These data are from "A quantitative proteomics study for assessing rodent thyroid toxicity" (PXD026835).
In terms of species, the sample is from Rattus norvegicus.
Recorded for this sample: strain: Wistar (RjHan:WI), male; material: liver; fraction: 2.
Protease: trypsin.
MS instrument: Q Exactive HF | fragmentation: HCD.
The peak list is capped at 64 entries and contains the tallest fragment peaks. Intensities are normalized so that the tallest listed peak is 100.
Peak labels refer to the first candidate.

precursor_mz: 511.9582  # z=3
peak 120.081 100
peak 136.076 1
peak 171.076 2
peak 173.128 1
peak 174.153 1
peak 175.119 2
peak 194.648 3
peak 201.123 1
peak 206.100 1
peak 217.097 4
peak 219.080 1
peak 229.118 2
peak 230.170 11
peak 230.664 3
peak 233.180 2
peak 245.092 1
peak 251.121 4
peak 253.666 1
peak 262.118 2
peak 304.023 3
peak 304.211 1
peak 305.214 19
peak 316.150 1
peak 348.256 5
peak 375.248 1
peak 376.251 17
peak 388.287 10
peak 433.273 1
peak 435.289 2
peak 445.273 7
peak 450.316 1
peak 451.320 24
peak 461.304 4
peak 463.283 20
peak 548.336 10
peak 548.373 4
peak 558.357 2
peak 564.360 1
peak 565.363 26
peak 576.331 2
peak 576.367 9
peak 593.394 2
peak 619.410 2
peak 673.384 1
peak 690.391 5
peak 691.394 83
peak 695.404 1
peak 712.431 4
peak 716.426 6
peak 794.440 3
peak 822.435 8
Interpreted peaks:
immonium F: 120.081
internal SL-CO: 173.128
internal SL: 201.123
internal LD: 229.118
internal FN: 262.118
cleaved tag: 305.214
internal SLD: 316.150
a1: 348.256
b1: 376.251
a2: 435.289
b2-H2O: 445.273
y1: 451.320
b2: 463.283
y2-NH3: 548.336
a3: 548.373
b3-H2O: 558.357
y2: 565.363
b3: 576.367
b4-H2O: 673.384
b4: 691.394
y3-NH3: 695.404
y3: 712.431
a5: 794.440
b5: 822.435
Likeliest peptide: [TMTpro]-ASLDMFNK[TMTpro]
Estimated confidence: 99%
Mods: a TMTpro tag on the N-terminus and a TMTpro tag on K8
Molecular formula: C56[13C]14H114N12[15N]4O19S
Theoretical neutral mass: 1532.8518 Da
Share of listed intensity explained: 82%
Bonds covered: 7 of 7
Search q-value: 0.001
Protein: Hydroxymethylglutaryl-CoA synthase, mitochondrial (Hmgcs2, P22791)
Observed mass: 1532.853 Da
Residues whose order the peaks leave open: none